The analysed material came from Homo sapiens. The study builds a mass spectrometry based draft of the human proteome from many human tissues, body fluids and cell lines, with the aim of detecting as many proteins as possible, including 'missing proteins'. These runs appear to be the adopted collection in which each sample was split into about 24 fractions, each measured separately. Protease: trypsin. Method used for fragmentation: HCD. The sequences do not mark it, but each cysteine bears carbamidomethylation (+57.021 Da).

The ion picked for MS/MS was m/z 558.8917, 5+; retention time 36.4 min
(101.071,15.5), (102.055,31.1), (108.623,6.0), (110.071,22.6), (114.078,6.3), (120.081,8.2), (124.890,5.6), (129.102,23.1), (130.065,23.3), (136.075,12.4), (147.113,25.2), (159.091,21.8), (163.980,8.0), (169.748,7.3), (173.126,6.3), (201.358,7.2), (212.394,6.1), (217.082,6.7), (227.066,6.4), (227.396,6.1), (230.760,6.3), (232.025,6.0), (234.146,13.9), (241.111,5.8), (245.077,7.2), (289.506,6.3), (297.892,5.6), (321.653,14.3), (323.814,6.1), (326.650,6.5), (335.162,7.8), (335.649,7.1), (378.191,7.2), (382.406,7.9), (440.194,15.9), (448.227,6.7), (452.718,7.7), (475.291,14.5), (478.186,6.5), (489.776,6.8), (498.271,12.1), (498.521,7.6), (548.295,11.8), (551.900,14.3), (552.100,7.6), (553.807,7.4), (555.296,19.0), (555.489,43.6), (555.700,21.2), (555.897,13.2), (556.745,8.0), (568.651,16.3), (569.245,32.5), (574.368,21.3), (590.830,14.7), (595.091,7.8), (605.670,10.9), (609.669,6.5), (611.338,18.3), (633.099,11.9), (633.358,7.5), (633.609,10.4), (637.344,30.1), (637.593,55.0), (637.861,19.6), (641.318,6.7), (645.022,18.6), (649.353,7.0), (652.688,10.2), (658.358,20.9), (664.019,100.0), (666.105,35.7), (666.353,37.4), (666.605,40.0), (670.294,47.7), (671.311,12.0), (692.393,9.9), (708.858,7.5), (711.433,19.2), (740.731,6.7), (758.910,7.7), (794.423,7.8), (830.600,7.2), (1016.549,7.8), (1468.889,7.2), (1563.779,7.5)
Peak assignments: 101.071 imm Q, 102.055 a1, 110.071 imm H, 129.102 y1-H2O, 147.113 y1, 159.091 imm W, 217.082 a2, 227.066 b2-H2O, 234.146 y2, 245.077 b2, 335.649 b5-H2O^2, 475.291 y4, 555.296 precursor-H2O^5, 555.489 precursor-NH3^5, 568.651 y14^3, 569.245 b4-H2O, 574.368 y5, 611.338 y15^3, 645.022 y16^3, 664.019 y17^3, 670.294 b5-H2O
Potential peptides:
- EDWRTLGTQHRELESQLHVLQSK (90%)
Calculated mass: 2789.4209 Da
Intensity explained: 40%
Backbone bonds with an ion: 9 of 22
Source protein: TRAF3-interacting JNK-activating modulator (TRAF3IP3, Q9Y228)
Residues: 327-349
Organism: Homo sapiens
Neutral mass: 2789.422 Da